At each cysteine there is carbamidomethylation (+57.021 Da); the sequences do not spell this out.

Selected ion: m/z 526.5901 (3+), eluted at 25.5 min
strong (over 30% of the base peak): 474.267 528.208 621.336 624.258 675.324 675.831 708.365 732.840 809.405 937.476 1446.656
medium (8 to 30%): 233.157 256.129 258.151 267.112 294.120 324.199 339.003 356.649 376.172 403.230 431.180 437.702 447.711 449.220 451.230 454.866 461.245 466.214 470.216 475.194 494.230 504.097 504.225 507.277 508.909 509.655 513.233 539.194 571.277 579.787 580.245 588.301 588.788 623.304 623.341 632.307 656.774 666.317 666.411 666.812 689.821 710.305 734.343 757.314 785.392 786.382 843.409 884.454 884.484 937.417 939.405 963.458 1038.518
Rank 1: LDSSHTQTSFAIDR
Certainty: 0.99
Modifications: none
Elemental formula: C66H104N20O25
Precursor error: +0.2 ppm
Bond coverage: 10 of 13
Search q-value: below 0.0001
Protein match: YceI-like domain protein (CCNA_02203, A0A0H3C990)
Species: Caulobacter vibrioides
Peak labels:
m/z 376.172: b(7)-H2O²⁺
m/z 403.230: y(3)
m/z 470.216: b(9)-H2O²⁺
m/z 474.267: y(4)
m/z 579.787: y(10)-NH3²⁺
m/z 588.301: y(10)²⁺
m/z 621.336: y(5)
m/z 623.304: y(11)-NH3²⁺
m/z 666.317: y(12)-H2O²⁺
m/z 666.812: y(12)-NH3²⁺
m/z 675.324: y(12)²⁺
m/z 675.831: y(12)²⁺ M+1
m/z 708.365: y(6)
m/z 732.840: y(13)²⁺
m/z 809.405: y(7)
m/z 937.476: y(8)
m/z 939.405: b(9)-H2O
m/z 1038.518: y(9)
m/z 1446.656: y(13)-H2O

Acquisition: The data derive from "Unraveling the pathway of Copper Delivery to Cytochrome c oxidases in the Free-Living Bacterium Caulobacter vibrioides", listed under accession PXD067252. Species sampled: Caulobacter vibrioides NA1000. The study examines how Caulobacter vibrioides delivers copper to its aa3-type and cbb3-type cytochrome c oxidases, including the roles of the FixI ATPase, the PccA chaperone, CtaG and the outer membrane receptor TccA. Label-free proteomics compared whole-cell proteomes of wild type and Cu-trafficking or oxidase mutants, and of cells grown aerobically or microaerobically in PYE medium. Sample details: strain: NA1000; material: whole cells. Proteins were cut into peptides with trypsin. Analysis was carried out on timsTOF Pro.